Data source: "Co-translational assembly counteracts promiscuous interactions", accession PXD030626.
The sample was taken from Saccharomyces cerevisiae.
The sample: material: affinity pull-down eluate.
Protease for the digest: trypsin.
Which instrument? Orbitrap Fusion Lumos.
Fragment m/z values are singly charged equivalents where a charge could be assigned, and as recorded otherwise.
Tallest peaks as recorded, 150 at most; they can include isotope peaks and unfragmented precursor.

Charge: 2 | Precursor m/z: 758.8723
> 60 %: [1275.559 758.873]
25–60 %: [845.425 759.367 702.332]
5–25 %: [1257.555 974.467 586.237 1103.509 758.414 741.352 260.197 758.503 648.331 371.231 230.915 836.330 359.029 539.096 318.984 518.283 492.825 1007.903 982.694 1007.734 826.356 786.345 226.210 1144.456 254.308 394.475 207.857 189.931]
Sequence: LKGDEEPTEEEIK
Probability: 99%
Mods: none | Elemental formula: C64H105N15O27 | Calculated mass: 1515.7304 Da | Mass error: -0.3 ppm | Share of listed intensity explained: 60% | Cleavages seen: 7 of 12 | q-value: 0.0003 | From protein: ARF guanine-nucleotide exchange factor 2 (GEA2, P39993) | Observed mass: 1515.730 Da | Order not fixed by the main ion series: G3-D4, P7-E9, I12-K13
Labelled peaks: 260.197 -> y2; 371.231 -> y3-H2O; 518.283 -> y4; 586.237 -> PTEEE internal; 702.332 -> y12²⁺; 758.873 -> precursor²⁺; 845.425 -> y7; 974.467 -> y8; 1103.509 -> y9; 1257.555 -> b11; 1275.559 -> y11